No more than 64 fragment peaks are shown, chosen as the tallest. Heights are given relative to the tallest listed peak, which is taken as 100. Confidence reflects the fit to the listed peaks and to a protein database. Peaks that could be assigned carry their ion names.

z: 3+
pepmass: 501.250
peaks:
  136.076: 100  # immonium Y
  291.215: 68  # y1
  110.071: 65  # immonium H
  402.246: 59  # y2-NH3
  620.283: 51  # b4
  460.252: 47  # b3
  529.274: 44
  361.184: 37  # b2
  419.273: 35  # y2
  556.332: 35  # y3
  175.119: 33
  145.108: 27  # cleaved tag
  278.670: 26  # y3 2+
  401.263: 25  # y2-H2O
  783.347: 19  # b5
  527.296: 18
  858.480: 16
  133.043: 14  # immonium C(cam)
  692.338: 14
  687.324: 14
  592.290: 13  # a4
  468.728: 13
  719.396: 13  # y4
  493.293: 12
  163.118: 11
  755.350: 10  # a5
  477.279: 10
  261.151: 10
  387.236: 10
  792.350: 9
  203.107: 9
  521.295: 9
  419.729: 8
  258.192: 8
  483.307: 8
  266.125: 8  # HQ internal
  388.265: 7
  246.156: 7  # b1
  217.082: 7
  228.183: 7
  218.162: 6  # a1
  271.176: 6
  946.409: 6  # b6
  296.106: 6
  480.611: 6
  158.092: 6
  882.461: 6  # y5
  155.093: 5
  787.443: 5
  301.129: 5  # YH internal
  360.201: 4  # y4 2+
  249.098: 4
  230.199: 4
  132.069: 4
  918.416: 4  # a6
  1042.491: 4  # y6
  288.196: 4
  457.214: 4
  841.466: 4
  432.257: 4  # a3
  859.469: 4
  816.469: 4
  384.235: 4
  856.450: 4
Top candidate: [iTRAQ4plex]-TDVC[Carbamidomethyl]YYHQK[iTRAQ4plex], high
Modified residues: an iTRAQ 4-plex tag on the N-terminus, carbamidomethylation on C4 and an iTRAQ 4-plex tag on K9 | Theoretical neutral mass: 1500.7275 Da | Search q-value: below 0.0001 | Neutral mass: 1500.728 Da | Order not shown by the fragments: none

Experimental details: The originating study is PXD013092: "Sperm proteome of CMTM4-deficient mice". The sample material stems from Mus musculus. The sample: material: sperm; itraq mix: Cmtm4 knockout and wild type. Proteins were proteolysed with trypsin. Instrument for these spectra: Q Exactive.